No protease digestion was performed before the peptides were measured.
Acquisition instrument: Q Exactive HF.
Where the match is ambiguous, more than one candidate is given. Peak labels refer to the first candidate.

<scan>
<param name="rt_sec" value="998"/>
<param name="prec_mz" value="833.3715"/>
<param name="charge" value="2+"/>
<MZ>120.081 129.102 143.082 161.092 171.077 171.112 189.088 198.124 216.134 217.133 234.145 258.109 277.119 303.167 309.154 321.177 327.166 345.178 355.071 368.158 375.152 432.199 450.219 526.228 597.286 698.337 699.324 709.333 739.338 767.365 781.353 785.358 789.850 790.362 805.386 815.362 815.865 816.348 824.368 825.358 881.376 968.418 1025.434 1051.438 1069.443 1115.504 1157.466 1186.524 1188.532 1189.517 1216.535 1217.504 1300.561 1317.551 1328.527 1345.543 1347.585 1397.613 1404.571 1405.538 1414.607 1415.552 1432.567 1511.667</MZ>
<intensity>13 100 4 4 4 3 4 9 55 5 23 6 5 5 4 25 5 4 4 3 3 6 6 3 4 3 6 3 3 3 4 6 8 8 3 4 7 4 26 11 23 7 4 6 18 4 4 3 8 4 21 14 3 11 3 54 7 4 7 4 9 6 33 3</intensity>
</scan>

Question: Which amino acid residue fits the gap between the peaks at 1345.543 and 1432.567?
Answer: Observed 87.024, residue mass 87.032, matched to serine (S).

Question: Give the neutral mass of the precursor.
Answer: 1664.728 Da, which is the difference m/z − 1.00728 multiplied by 2.

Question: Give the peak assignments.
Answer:
234.145,y2
321.177,y3
450.219,y4
597.286,y5
698.337,y6
785.358,y7
739.338,y13²⁺
789.850,y14²⁺
189.088,b2
709.333,b6
881.376,b8
968.418,b9
1069.443,b10
1216.535,b11
1345.543,b12
1432.567,b13
216.134,y2-H2O
303.167,y3-H2O
432.199,y4-H2O
767.365,y7-H2O
781.353,y14-NH3²⁺
171.077,b2-H2O
258.109,b3-H2O
375.152,b7-NH3²⁺
1051.438,b10-H2O
526.228,b10-H2O²⁺
1328.527,b12-NH3
1414.607,b13-H2O
1415.552,b13-NH3
161.092,a2
1188.532,a11
824.368,parent-H2O²⁺
277.119,internal FE
327.166,internal ESK-H2O
345.178,internal ESK
120.081,Imm-F
790.362,y14²⁺ M+1
1189.517,a11 M+1

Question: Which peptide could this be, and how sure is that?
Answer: STSYNRGDSTFESKS
Conf.: secure, 99%
Other candidates: none